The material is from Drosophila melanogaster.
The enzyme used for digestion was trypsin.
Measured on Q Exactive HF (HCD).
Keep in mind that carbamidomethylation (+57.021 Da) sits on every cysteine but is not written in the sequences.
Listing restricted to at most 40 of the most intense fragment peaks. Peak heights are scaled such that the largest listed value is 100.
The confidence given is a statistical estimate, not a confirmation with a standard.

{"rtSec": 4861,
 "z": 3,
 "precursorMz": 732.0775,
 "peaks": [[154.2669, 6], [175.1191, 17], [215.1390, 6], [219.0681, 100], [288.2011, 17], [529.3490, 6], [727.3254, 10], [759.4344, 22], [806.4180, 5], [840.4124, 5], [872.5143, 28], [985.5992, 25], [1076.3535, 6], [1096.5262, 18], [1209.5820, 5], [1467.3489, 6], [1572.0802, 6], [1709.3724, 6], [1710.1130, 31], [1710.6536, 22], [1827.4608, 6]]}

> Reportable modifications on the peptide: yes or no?
None to report.

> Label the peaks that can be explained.
175.1191 → y1+ +R
288.2011 → y2+ +L
529.3490 → y4+ +QL
759.4344 → y6+ +ET
872.5143 → y7+ +L
985.5992 → y8+ +L
215.1390 → b2+ +LT
727.3254 → b7+
840.4124 → b8+ +L
1096.5262 → b10+ +QQ

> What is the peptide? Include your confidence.
LTADPNDLQQILLETQLLR [secure]

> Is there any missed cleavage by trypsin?
None were missed.

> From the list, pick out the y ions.
y1, y2, y4, y6, y7 and y8.

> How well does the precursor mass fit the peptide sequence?
The calculated value is m/z 732.0741, and the resulting error is +4.6 ppm.